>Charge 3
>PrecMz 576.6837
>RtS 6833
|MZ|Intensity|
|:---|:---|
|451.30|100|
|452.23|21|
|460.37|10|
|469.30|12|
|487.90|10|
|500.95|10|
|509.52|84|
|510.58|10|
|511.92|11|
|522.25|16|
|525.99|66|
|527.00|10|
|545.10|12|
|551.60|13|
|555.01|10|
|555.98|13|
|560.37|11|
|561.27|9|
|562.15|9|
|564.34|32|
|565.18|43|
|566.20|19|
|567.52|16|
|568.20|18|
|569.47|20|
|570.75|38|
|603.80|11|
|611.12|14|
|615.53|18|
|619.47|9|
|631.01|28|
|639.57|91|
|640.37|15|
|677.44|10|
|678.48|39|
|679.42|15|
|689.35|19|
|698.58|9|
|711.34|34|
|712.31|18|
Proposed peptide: FK(tmtpro)MPEINIK(tmtpro) - confident, 98%
Elemental formula: C68[13C]14H136N14[15N]4O19S | Intensity explained: 58% | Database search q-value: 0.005 | Species: Homo sapiens
Fragment ions: 451.30 y1 | 452.23 y1 iso1 | 469.30 b5++ | 509.52 y6++ | 525.99 b6++ | 564.34 y2 | 570.75 prec-H2O+++ | 639.57 b8++ | 678.48 y3 | 679.42 y3 iso1 | 711.34 b3 | 712.31 b3 iso1

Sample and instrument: Material from Homo sapiens was analysed. Conditions of this sample: strain: HEK293A; material: cells; extract: streptavidin pulldown of biotinylated proteins; multiplexed conditions: Galphaq(Q209L)-TurboID, Galphaq(wild type)-TurboID, TurboID-CaaX control. Cleavage enzyme: trypsin. The spectra come from Orbitrap Fusion, and fragmentation was by CID. Fragment masses are of low resolution, good to about 0.5 m/z.